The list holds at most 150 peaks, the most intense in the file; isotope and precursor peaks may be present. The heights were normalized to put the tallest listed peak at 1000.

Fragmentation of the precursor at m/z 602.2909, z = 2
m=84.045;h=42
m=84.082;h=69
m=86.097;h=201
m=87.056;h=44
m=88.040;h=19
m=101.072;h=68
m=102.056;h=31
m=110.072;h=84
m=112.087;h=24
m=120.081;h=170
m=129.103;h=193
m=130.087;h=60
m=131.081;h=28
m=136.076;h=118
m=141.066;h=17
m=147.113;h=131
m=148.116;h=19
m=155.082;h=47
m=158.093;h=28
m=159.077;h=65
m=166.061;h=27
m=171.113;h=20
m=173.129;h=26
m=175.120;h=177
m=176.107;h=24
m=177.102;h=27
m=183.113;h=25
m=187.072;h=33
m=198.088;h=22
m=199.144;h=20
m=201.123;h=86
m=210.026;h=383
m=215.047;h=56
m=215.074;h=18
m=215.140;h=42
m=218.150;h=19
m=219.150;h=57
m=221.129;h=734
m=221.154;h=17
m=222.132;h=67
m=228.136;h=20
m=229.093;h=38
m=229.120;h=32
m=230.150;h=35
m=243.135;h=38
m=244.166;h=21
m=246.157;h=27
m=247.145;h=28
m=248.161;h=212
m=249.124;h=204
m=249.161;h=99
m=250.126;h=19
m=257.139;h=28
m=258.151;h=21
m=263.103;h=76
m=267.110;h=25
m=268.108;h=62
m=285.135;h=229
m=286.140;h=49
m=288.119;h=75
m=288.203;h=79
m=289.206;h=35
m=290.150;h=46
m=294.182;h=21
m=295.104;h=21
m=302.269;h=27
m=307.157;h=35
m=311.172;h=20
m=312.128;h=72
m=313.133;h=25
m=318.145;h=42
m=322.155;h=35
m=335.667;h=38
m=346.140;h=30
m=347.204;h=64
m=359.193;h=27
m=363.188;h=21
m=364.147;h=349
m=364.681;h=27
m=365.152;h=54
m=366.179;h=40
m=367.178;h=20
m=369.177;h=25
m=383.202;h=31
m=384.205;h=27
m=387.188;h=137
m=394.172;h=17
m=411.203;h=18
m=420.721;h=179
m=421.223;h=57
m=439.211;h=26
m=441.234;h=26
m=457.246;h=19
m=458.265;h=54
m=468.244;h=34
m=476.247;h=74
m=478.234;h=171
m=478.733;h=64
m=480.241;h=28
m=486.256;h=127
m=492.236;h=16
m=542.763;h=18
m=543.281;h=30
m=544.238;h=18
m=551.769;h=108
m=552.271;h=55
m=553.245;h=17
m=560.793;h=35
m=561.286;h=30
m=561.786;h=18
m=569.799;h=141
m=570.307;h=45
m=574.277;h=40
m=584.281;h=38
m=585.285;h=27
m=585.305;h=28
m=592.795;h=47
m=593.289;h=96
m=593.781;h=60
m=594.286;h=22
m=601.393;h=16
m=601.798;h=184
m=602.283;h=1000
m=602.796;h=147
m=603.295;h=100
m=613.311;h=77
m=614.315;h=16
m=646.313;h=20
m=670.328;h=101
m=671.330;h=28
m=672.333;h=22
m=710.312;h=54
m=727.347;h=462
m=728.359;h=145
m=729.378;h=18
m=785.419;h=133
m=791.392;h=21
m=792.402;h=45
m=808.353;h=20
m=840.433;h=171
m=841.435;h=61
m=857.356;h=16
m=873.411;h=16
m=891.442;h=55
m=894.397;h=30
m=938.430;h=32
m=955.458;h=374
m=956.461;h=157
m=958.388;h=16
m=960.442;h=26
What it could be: {"TFDLGGHETAR": 0.99}
Modifications: none | Chemical formula: C51H78N16O18 | Intensity explained: 45% | Bonds covered: 10 of 10
Assignments: 175.120 -> y1; 246.157 -> y2; 347.204 -> y3; 476.247 -> y4; 613.311 -> y5; 307.157 -> y5^2; 670.328 -> y6; 335.667 -> y6^2; 727.347 -> y7; 840.433 -> y8; 420.721 -> y8^2; 955.458 -> y9; 478.234 -> y9^2; 551.769 -> y10^2; 249.124 -> b2; 364.147 -> b3; 158.093 -> y1-17; 938.430 -> y9-17; 542.763 -> y10-18^2; 346.140 -> b3-18; 221.129 -> a2; 593.289 -> p-18^2; 593.781 -> p-17^2; 171.113 -> internal LG; 201.123 -> internal DL-28; 228.136 -> internal LGG; 229.120 -> internal DL; 263.103 -> internal FD; 267.110 -> internal HE; 286.140 -> internal DLG; 84.045 -> immonium E-18; 86.097 -> immonium L/I; 88.040 -> immonium D; 102.056 -> immonium E; 110.072 -> immonium H; 112.087 -> immonium R-17; 120.081 -> immonium F; 222.132 -> a2 M+1; 250.126 -> b2 M+1; 365.152 -> b3 M+1; 421.223 -> y8^2 M+1; 478.733 -> y9^2 M+1; 552.271 -> y10^2 M+1; 594.286 -> p-17^2 M+1; 614.315 -> y5 M+1; 671.330 -> y6 M+1; 672.333 -> y6 M+2; 841.435 -> y8 M+1; 956.461 -> y9 M+1

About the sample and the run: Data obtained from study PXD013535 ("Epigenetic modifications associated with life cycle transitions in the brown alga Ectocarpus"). This sample is of Ectocarpus siliculosus origin. Conditions of this sample: strain: Ec32; material: histones from isolated nuclei; extract: acid-extracted histones, SDS-PAGE gel band, protease digest. Digestion: trypsin. The measurements used Q Exactive HF-X as the mass spectrometer and HCD for fragmentation.